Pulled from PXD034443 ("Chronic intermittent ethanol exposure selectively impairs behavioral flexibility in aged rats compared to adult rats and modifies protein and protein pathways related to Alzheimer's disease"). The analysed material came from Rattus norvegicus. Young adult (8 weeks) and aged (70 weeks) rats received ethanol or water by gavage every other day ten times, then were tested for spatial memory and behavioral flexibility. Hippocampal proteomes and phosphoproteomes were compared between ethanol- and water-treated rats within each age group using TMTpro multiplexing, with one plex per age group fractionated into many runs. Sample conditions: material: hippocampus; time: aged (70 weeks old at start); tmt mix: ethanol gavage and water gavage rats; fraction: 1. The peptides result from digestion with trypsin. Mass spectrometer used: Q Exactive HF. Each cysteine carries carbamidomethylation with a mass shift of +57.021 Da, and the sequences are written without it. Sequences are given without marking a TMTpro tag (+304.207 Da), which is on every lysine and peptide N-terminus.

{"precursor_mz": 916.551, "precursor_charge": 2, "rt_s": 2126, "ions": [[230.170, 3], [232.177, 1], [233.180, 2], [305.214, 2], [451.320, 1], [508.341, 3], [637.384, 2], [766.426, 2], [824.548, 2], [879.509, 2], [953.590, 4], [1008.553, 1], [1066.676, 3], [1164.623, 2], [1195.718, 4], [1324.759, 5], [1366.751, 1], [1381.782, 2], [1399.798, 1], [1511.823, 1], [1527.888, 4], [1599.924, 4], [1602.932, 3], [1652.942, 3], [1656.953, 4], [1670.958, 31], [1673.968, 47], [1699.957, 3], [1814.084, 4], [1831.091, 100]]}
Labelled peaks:
* 305.214 = whole tag
* 451.320 = y1
* 508.341 = y2
* 637.384 = y3
* 766.426 = y4
* 824.548 = b2
* 879.509 = y5
* 953.590 = b3
* 1008.553 = y6
* 1066.676 = b4
* 1195.718 = b5
* 1324.759 = b6
* 1381.782 = b7
Suggested sequence: SKELEEGK [90%]
PTMs: only the fixed ones; Molecular formula: C62[13C]21H141N13[15N]6O25; Protein's organism: Rattus norvegicus; Observed mass: 1831.087 Da; Stretches of unproven order: S1-K2